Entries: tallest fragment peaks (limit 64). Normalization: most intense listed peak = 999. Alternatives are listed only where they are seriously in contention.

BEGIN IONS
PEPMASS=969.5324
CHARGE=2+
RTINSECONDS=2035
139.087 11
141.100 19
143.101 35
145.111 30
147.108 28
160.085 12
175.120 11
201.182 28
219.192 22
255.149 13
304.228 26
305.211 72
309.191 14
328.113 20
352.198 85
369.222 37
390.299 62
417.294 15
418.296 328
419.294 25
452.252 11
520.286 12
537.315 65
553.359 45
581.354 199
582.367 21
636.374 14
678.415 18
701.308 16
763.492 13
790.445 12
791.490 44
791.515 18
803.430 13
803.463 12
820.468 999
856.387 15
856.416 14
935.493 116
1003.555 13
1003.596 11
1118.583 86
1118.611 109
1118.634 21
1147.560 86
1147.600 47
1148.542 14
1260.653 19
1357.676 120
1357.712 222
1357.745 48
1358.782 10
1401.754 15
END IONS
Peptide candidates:
  [iTRAQ8plex]-IYPLPDDPSVPAPPR (prob. 0.99)
PTMs: an iTRAQ 8-plex tag on the N-terminus | Molecular formula: C83[13C]7H140N21[15N]O25 | Calculated mass: 1937.0565 Da | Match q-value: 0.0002
Fragment ions: y1 = 175.120; y2-17 = 255.149; tag ion = 305.211; PDD internal = 328.113; y3-17 = 352.198; y3 = 369.222; a1 = 390.299; b1 = 418.296; PSVPA internal = 452.252; y5-17 = 520.286; y5 = 537.315; a2 = 553.359; b2 = 581.354; y6 = 636.374; b3 = 678.415; b4 = 791.490; y8-17 = 803.430; y8 = 820.468; y9 = 935.493; b6 = 1003.596; b7 = 1118.611; y11 = 1147.560; y12 = 1260.653; y13 = 1357.712; b10 = 1401.754

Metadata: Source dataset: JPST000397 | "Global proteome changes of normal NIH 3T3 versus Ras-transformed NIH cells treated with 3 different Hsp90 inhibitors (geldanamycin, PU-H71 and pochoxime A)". Origin (species): Mus musculus. Sample details: material: cultured fibroblast cells; time: 24 h treatment; medium: DMEM with 10% fetal bovine serum; mixed in run: normal NIH-3T3 and Ras-transformed NIH-3T3 cells treated with vehicle (DMSO), geldanamycin, PU-H71 or pochoxime A. Enzyme used for proteolysis: trypsin. Source instrument: TripleTOF 5600.